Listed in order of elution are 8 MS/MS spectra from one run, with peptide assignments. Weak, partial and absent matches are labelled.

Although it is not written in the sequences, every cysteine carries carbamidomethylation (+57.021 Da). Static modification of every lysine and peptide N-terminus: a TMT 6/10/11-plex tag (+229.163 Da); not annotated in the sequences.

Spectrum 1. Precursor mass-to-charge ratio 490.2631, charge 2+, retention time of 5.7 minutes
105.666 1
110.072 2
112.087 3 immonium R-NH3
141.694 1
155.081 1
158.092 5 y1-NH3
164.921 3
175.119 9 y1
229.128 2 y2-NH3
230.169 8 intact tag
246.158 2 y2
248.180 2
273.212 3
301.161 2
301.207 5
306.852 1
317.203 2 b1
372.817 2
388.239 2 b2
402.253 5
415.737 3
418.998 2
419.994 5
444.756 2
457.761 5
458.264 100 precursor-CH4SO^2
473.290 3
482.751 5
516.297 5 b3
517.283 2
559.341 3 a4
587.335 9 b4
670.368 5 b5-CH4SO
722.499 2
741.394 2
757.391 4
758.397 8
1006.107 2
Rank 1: SAQAM[Oxidation]AR 90%
Calculated monoisotopic mass: 978.5120 Da | Intensity explained: 67% | Measured neutral mass: 978.512 Da

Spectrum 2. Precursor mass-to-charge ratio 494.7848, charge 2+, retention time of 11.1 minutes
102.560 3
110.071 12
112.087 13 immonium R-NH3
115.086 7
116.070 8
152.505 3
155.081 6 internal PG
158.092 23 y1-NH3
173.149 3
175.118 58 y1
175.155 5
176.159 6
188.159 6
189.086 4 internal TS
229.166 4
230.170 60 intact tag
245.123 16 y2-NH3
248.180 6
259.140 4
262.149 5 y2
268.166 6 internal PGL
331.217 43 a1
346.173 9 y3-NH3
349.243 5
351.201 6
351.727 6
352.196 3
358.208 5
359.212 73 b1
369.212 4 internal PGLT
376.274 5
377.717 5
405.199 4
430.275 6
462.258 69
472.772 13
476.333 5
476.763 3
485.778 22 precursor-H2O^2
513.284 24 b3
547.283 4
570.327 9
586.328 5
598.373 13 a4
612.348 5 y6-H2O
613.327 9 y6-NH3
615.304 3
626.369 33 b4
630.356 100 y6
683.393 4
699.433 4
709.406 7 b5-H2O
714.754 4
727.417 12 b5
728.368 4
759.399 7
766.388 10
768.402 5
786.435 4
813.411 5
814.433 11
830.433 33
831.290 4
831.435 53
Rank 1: EPGLTSR 60%; else another sequence or form 40%
Measured neutral mass: 987.555 Da

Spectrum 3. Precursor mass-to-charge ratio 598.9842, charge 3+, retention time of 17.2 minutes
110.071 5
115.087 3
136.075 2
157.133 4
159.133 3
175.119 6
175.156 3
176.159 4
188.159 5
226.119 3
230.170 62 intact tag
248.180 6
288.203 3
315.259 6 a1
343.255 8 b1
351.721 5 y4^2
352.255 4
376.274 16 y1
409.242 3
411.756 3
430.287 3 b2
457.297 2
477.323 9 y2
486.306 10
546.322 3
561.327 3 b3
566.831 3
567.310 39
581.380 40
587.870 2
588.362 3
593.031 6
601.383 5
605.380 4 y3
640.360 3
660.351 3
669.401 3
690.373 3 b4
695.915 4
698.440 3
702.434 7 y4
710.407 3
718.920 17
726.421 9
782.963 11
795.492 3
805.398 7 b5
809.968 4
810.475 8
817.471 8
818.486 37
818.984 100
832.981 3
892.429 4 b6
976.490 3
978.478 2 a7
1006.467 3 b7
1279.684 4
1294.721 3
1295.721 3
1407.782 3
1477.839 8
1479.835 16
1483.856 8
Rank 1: LSMEDSNSPQTK 90%
Calculated monoisotopic mass: 1793.9235 Da | Intensity explained: 24% | Measured neutral mass: 1793.931 Da

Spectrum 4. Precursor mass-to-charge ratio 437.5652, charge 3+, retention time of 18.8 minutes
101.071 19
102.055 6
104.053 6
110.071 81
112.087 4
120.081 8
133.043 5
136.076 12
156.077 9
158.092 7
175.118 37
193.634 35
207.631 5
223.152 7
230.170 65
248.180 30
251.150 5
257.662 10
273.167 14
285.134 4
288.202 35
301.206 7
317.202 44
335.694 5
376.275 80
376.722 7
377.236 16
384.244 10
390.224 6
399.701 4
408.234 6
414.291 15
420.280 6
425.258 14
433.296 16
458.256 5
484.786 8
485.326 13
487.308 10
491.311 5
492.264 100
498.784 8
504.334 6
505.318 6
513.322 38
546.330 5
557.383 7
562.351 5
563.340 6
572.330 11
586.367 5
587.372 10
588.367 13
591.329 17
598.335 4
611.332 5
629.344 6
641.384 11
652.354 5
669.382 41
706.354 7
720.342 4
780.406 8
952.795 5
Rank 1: not identified
Measured neutral mass: 1309.674 Da

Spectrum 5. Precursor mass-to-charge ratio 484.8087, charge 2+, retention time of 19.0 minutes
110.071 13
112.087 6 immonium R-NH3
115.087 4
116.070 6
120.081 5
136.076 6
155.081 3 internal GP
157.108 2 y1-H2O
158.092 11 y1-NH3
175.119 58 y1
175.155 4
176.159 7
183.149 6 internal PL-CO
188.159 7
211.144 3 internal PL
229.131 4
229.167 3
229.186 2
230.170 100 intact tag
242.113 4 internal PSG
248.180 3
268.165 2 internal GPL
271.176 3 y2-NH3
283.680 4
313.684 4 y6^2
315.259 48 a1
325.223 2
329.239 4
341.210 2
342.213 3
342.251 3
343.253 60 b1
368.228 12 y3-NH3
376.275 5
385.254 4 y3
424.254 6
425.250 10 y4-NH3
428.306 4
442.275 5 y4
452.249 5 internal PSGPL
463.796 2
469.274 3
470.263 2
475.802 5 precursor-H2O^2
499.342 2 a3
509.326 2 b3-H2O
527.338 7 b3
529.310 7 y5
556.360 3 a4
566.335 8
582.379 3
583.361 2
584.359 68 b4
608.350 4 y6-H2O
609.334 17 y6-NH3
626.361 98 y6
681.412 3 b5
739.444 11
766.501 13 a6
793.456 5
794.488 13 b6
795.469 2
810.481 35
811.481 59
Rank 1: LPSGPLR 90%
Calculated monoisotopic mass: 967.6018 Da | Intensity explained: 72% | Measured neutral mass: 967.603 Da

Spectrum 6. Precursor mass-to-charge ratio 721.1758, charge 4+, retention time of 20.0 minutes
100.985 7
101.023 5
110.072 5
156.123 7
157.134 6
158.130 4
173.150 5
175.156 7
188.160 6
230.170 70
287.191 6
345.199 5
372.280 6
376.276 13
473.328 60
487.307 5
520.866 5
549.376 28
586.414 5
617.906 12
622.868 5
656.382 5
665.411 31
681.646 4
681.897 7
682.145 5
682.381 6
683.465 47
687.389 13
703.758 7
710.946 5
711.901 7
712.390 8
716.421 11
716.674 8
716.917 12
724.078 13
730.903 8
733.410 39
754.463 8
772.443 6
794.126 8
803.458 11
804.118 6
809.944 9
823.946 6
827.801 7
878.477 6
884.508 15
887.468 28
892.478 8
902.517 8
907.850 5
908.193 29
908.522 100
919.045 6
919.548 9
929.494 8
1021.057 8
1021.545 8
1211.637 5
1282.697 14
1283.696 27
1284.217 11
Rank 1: no peptide assigned
Measured neutral mass: 2880.674 Da

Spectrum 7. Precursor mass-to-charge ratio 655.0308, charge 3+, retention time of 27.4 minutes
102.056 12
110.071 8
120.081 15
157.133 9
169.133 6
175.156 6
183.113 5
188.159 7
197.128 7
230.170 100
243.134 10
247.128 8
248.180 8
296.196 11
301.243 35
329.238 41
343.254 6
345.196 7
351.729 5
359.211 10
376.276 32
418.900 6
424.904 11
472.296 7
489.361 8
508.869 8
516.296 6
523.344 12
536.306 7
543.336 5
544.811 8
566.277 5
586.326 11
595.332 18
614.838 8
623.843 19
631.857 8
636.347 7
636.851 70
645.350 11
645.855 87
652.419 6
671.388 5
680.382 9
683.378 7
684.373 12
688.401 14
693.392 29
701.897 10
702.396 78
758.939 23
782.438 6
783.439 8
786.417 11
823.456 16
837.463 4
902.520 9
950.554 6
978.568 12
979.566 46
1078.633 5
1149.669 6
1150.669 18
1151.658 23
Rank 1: no peptide assigned
Measured neutral mass: 1962.071 Da

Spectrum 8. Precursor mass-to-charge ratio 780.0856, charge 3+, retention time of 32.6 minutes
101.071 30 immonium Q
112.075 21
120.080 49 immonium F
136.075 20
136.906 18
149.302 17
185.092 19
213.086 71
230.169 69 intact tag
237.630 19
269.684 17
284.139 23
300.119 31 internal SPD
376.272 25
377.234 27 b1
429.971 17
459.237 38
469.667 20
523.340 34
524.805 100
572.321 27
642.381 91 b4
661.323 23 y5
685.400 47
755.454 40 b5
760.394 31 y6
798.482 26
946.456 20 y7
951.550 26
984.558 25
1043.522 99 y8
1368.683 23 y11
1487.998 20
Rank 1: FPPALQSPDIPWVEQQTR 90%
Calculated monoisotopic mass: 2337.2320 Da | Intensity explained: 46% | Organism: Gallus gallus | Measured neutral mass: 2337.235 Da

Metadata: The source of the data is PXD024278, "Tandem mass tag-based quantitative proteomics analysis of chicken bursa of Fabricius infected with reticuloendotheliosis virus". Biological source: Gallus gallus. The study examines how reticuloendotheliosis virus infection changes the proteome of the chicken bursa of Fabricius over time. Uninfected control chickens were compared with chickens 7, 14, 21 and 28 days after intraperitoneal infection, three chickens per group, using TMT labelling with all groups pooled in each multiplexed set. Bursa ground in liquid nitrogen, TCA/acetone precipitation, SDS lysis, trypsin digestion, TMT labelling and pooling, high-pH reversed-phase fractionation into 6 fractions; nanoLC (EASY-nLC 1000) Q Exactive Plus DDA. Recorded for this sample: strain: specific-pathogen-free chicken; material: bursa of Fabricius; fraction: 8. Enzyme used for proteolysis: trypsin. Instrument: Q Exactive Plus; fragmentation: HCD.